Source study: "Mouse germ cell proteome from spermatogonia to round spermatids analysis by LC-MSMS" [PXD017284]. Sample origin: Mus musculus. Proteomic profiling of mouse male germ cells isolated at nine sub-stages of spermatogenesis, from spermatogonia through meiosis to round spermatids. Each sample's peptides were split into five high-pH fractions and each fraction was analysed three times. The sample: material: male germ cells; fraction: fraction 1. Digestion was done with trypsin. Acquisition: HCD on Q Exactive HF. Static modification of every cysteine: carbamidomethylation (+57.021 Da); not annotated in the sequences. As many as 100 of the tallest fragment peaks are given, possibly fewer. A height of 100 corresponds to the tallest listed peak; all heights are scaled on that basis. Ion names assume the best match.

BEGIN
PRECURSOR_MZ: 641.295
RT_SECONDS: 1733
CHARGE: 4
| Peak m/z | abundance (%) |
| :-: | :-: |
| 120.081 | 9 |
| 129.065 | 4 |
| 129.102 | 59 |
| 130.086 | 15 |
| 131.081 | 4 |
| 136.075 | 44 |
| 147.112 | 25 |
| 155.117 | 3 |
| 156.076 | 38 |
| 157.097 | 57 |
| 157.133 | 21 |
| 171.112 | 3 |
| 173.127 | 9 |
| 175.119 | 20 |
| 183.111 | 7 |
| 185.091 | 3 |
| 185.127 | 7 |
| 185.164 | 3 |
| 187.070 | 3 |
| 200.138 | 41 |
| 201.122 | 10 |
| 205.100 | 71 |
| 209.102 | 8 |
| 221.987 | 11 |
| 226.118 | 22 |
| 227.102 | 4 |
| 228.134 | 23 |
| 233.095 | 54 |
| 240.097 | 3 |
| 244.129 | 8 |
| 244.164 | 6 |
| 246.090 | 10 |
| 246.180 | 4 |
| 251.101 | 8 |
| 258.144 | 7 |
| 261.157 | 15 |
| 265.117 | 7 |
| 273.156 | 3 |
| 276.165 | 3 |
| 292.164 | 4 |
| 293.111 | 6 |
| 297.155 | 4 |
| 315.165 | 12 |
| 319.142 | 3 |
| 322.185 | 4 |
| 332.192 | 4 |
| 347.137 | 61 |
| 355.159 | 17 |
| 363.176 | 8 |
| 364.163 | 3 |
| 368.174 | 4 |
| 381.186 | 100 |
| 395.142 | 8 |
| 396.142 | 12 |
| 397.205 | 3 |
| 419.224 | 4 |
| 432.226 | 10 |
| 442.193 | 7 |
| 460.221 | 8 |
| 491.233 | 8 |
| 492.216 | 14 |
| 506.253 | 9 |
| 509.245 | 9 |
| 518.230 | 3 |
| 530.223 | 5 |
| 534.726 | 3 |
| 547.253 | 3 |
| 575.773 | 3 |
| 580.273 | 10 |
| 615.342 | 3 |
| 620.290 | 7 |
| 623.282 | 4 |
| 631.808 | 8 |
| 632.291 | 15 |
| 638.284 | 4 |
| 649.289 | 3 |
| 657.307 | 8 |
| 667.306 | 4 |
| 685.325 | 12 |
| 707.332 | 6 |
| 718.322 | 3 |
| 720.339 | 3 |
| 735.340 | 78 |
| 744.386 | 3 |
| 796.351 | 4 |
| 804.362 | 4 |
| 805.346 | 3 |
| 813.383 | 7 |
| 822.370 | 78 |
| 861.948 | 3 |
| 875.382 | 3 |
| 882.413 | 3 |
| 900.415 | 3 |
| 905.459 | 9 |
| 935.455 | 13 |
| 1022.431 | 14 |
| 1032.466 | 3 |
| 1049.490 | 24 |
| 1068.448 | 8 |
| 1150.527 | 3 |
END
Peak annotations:
| m/z | ion |
|---|---|
| 175.119 | y1 +R |
| 276.165 | y2 +T |
| 735.340 | y6 |
| 368.174 | y6++ |
| 905.459 | y8 +AV |
| 547.253 | y10++ +MG |
| 1150.527 | y11 +G |
| 575.773 | y11++ |
| 251.101 | b2 +YS |
| 718.322 | y6-NH3 |
| 813.383 | y17-NH3++ |
| 233.095 | b2-H2O |
| 347.137 | b3-H2O |
| 657.307 | b7-H2O |
| 226.118 | int. GVS-H2O |
| 228.134 | int. GAV |
| 244.129 | int. GVS |
| 246.090 | int. GMG |
| 136.075 | imm(Y) |
Suggested sequence: YSNGPGVSGTPGPGSPGMGAVGWSETR
Assignment confidence: 90%
Share of listed intensity explained: 28%
Backbone bonds with an ion: 7 of 26
Order not fixed by the main ion series: Y1-S2, N3-P16, M18-G19, A20-V21, G22-E25